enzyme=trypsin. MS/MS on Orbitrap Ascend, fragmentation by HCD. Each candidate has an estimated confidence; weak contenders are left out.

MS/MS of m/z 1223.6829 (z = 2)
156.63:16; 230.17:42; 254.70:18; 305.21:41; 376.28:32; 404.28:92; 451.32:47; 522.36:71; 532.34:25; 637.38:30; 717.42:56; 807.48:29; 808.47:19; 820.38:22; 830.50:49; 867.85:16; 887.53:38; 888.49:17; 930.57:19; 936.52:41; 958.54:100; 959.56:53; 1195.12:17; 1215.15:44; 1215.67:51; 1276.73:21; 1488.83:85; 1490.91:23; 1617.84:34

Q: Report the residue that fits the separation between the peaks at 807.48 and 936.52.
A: The step is 129.04; glutamate (E) has residue mass 129.04 and matches it.

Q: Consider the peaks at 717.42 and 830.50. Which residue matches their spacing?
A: The spacing comes out at 113.08. That corresponds to leucine or isoleucine (L/I), residue mass 113.08.

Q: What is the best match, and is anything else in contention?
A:
- [TMTpro]-VQANLGAPDINIEGLDAK[TMTpro], confident, 99%

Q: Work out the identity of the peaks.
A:
| m/z | ion |
|---|---|
| 958.54 | b(7) |
| 404.28 | b(1) |
| 1488.83 | y(11) |
| 522.36 | y(2) |
| 717.42 | b(4) |
| 830.50 | b(5) |
| 451.32 | y(1) |
| 1215.15 | parent-NH3++ |
| 936.52 | y(6) |
| 305.21 | whole tag |
| 887.53 | b(6) |
| 376.28 | a(1) |
| 637.38 | y(3) |
| 807.48 | y(5) |
| 532.34 | b(2) |
| 1276.73 | y(9) |

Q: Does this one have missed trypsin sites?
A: Missed sites: 0.

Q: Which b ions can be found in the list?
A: b1, b2, b4, b5, b6 and b7.